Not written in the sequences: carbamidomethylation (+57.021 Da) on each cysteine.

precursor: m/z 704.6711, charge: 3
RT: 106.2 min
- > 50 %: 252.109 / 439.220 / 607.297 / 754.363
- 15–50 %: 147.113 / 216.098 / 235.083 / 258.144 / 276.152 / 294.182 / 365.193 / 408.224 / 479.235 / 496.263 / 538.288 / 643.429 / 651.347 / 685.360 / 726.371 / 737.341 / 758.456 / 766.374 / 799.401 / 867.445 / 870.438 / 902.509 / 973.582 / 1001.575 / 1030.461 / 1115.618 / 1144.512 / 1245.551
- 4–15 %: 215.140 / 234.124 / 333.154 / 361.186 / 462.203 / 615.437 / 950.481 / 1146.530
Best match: NHLNQFLTNCANFVYEK
Certainty: 0.99
PTMs: only the fixed ones | Calculated monoisotopic mass: 2110.9895 Da | Mass error: +1.0 ppm | Bonds covered: 15 of 16 | Order not fixed by the main ion series: N1-H2
Peak assignments: 147.113 y1+; 215.140 internal LT; 216.098 internal TN; 235.083 b2-NH3+; 252.109 b2+; 258.144 y2-H2O+; 276.152 y2+; 333.154 internal ANF; 361.186 internal NFV; 365.193 b3+; 439.220 y3+; 462.203 b4-NH3+; 479.235 b4+; 538.288 y4+; 607.297 b5+; 685.360 y5+; 726.371 a6+; 737.341 b6-NH3+; 754.363 b6+; 799.401 y6+; 867.445 b7+; 870.438 y7+; 950.481 b8-H2O+; 1030.461 y8+; 1144.512 y9+; 1245.551 y10+

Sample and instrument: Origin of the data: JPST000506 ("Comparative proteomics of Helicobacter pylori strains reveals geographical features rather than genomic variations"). Proteins were subjected to digestion with trypsin.